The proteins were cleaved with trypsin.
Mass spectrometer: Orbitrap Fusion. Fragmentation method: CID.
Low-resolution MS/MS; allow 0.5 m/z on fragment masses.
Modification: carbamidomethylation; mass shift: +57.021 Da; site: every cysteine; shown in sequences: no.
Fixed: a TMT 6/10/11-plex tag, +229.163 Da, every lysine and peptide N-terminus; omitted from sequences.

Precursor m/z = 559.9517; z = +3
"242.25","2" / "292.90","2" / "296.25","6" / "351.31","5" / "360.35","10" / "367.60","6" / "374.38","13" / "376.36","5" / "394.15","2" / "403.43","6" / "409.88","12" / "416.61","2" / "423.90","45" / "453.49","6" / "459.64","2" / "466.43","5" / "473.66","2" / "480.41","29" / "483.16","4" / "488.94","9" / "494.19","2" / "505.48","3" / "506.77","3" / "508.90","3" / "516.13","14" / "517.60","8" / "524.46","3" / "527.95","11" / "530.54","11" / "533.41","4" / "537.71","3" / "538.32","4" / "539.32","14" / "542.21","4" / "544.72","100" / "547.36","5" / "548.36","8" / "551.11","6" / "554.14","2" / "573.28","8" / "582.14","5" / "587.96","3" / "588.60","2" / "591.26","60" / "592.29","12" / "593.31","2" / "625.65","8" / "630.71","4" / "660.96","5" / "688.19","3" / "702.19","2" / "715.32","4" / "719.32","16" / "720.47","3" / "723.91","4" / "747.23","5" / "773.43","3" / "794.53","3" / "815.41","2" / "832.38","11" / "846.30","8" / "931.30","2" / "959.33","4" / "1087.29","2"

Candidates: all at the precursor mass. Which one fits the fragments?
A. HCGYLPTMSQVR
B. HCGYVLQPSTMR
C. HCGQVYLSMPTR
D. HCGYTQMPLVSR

Answer: B

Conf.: almost certain, 99%
Fragment ions: y(6)²⁺ 360.35; b(4)²⁺ 374.38; b(5)²⁺ 423.90; y(8)²⁺ 466.43; b(6)²⁺ 480.41; y(4) 494.19; b(7)²⁺ 544.72; y(5)-H2O 573.28; y(5) 591.26; y(5)+i 592.29; y(6) 719.32; y(6)+i 720.47; b(4) 747.23; y(7)-NH3 815.41; y(7) 832.38; b(5) 846.30